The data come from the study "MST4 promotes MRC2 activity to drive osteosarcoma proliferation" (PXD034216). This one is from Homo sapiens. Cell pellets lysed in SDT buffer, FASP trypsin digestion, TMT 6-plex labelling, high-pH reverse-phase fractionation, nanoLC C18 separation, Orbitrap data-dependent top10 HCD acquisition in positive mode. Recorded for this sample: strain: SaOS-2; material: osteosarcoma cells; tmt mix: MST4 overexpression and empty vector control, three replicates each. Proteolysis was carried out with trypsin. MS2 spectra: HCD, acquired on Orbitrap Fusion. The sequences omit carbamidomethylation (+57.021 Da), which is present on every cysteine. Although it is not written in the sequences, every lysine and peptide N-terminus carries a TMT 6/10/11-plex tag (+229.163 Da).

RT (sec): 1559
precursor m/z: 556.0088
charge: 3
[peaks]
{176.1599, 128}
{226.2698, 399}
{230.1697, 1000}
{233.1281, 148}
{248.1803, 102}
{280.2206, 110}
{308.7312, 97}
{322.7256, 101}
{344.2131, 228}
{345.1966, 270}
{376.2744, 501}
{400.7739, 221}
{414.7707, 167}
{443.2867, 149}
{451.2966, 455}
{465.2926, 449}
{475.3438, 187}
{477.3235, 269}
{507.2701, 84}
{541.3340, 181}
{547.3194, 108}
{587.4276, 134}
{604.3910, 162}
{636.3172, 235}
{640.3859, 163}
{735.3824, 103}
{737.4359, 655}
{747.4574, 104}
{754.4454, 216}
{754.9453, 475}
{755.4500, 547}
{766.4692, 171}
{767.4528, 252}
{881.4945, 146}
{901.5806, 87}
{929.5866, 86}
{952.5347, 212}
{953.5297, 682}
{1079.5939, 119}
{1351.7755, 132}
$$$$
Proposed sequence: KGPSTPYTK (prob. 99%)
Formula: C68[13C]12H131N14[15N]3O20; Calculated mass: 1665.0070 Da; Precursor error: -1.5 ppm; Explained intensity: 37%; Backbone bonds with an ion: 7 of 8; From protein: SWI/SNF complex subunit SMARCC2 (SMARCC2, Q8TAQ2); Position in protein: 318-326; Organism: Homo sapiens; Stretches of unproven order: P3-S4
Identified fragments: cleaved tag 230.1697 | b2 2+ 322.7256 | y1 376.2744 | b4 2+ 414.7707 | b5 2+ 465.2926 | y2 477.3235 | b1 587.4276 | y3 640.3859 | y4 737.4359 | a5 901.5806 | b5 929.5866 | y8 1079.5939